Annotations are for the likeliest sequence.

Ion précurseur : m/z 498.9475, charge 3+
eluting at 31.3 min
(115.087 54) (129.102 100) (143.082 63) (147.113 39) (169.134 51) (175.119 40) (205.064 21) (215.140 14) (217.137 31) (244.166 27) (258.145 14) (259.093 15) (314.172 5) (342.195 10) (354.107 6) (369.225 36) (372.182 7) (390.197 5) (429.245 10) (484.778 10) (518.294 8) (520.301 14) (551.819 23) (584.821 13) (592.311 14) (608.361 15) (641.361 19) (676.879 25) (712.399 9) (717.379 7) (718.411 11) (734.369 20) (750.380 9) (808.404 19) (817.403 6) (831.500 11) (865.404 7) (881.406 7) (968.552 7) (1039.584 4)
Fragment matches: y1 = 147.113 | y6 = 718.411 | y7 = 831.500 | y8 = 968.552 | y8++ = 484.778 | y9 = 1039.584 | y9++ = 520.301 | y10++ = 584.821 | y11++ = 641.361 | y12++ = 676.879 | y13++ = 712.399 | b2 = 143.082 | y1-H2O = 129.102 | y2-NH3 = 258.145 | a2 = 115.087 | ALE internal = 314.172
Leading candidate: AAALEAHLDVTKQK
Match confidence: 99%
Molecular formula: C65H111N19O21
Calculated monoisotopic mass: 1493.8202 Da
Matched intensity: 49%
Bonds covered: 9 of 13
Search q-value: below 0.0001
Protein: Nuclear speckle splicing regulatory protein 1 (Nsrp1, Q5NCR9)
Residues: 164-177
Measured neutral mass: 1493.821 Da
Stretches of unproven order: D9-Q13
Likely co-fragmented peptide: LM(+15.99)EEIMSEKENK, charge 3, m/z 499.57; its peaks: y3 = 390.197 | y4 = 518.294 | y6 = 734.369 | y7 = 865.404

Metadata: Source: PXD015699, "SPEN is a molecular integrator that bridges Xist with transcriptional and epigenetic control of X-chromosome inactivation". Sample: Mus musculus. Recorded for this sample: material: nuclear extract; extract: GFP-trap immunoprecipitate. Proteins were cut into peptides with trypsin. Which instrument and fragmentation? Q Exactive HF-X and HCD.